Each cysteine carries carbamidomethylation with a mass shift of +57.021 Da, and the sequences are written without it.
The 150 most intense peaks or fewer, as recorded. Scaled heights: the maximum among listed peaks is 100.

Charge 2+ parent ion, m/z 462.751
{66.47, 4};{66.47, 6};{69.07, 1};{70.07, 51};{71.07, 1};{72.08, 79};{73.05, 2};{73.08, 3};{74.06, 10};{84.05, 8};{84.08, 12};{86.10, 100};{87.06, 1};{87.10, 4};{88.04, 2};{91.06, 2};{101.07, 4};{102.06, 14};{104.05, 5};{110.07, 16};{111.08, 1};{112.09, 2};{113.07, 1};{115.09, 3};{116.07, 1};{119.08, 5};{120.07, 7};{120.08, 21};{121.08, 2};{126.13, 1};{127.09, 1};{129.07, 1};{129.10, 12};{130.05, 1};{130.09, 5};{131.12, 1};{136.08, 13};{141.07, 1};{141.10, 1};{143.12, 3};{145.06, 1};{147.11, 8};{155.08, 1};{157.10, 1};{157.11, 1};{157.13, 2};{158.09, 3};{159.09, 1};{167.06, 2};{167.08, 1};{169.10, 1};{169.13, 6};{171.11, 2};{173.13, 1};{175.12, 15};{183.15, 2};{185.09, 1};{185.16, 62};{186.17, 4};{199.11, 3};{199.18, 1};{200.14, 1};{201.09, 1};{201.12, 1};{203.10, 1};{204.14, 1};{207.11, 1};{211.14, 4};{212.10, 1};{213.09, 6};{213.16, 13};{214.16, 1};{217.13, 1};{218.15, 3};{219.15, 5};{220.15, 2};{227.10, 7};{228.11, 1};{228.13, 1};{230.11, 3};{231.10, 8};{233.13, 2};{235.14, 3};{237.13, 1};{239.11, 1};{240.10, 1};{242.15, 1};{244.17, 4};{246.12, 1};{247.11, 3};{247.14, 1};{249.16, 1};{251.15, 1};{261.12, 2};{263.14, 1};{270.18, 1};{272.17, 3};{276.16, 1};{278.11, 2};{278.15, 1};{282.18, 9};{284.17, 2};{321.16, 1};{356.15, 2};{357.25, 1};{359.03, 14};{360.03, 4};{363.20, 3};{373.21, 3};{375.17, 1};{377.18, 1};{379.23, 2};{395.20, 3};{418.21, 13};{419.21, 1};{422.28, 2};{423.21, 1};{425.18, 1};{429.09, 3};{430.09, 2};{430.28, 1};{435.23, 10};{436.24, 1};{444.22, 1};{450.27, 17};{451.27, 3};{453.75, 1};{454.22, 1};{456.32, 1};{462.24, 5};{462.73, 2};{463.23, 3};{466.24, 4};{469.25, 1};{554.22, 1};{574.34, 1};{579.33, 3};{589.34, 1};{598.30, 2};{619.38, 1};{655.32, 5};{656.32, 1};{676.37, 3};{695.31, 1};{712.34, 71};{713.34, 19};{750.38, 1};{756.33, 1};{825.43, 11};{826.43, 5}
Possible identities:
#1 VLGGYPYR	confident, 99%
Chemical formula: C44H65N11O11; Bond coverage: 6 of 7; Protein's organism: Myxococcus xanthus; Residues whose order the peaks leave open: P6-Y7
Assigned peaks: 70.07 [imm. P], 71.07 [imm. P iso1], 72.08 [imm. V], 73.08 [imm. V iso1], 86.10 [imm. L/I], 87.10 [imm. L/I iso1], 112.09 [imm. R-NH3], 136.08 [imm. Y], 143.12 [int(LG-CO)], 157.11 [y1-H2O], 158.09 [y1-NH3], 171.11 [int(LG)], 175.12 [y1], 185.16 [a2], 186.17 [a2 iso1], 213.16 [b2], 214.16 [b2 iso1], 228.13 [int(LGG)], 233.13 [int(YP-CO)], 261.12 [int(YP)], 270.18 [b3], 278.11 [int(GGY)], 321.16 [y2-NH3], 375.17 [int(GGYP)], 418.21 [y3-NH3], 419.21 [y3-NH3 iso1], 435.23 [y3], 436.24 [y3 iso1], 598.30 [y4], 655.32 [y5], 656.32 [y5 iso1], 695.31 [y6-NH3], 712.34 [y6], 713.34 [y6 iso1], 750.38 [b7], 825.43 [y7], 826.43 [y7 iso1]

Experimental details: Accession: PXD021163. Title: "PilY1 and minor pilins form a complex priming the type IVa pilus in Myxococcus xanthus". Species sampled: Myxococcus xanthus DK 1622. Conditions of this sample: strain: DK1622 derivative. Proteins were cut into peptides with trypsin. Acquisition was done on Q Exactive.